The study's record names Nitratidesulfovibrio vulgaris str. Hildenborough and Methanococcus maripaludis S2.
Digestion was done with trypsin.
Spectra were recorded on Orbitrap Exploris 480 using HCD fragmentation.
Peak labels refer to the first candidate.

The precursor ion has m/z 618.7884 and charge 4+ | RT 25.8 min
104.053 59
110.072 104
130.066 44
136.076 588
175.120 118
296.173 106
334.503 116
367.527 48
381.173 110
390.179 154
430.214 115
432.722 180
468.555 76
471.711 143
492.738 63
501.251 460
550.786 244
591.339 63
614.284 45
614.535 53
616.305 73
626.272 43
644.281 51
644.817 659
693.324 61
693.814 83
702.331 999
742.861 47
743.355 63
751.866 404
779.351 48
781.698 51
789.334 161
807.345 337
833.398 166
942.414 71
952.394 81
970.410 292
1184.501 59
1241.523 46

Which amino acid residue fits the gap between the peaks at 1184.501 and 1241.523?
Peak-to-peak difference 57.022; matches glycine (G), residue mass 57.021.

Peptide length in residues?
The peptide has 20 residues.

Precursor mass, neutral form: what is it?
By the relation M = (m/z − 1.00728) × 4, M is 2471.124 Da.

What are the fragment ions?
mz,ion
104.053,imm(M)
110.072,imm(H)
136.076,imm(Y)
175.120,y1
296.173,y4^2
334.503,y8^3
367.527,y9^3
430.214,y11^3
432.722,y7^2
468.555,y12^3
492.738,y8-17^2
501.251,y8^2
550.786,y9^2
591.339,y4
614.284,precursor-18^4
614.535,precursor-17^4
616.305,y10^2
626.272,b5-18
644.281,b5
644.817,y11^2
693.324,y12-18^2
693.814,y12-17^2
702.331,y12^2
742.861,y13-18^2
743.355,y13-17^2
751.866,y13^2
779.351,a6
781.698,y19^3
789.334,b6-18
807.345,b6
833.398,y14^2
942.414,a7
952.394,b7-18
970.410,b7
1184.501,b9
1241.523,b10

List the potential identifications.
EGDRWYYVDGMVHGSEPYRR, probability 0.99

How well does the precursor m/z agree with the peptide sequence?
+6.8 ppm, based on a calculated m/z of 618.7842.

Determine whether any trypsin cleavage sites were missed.
2: after R4 and R19.

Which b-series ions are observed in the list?
b5, b6, b7, b9 and b10.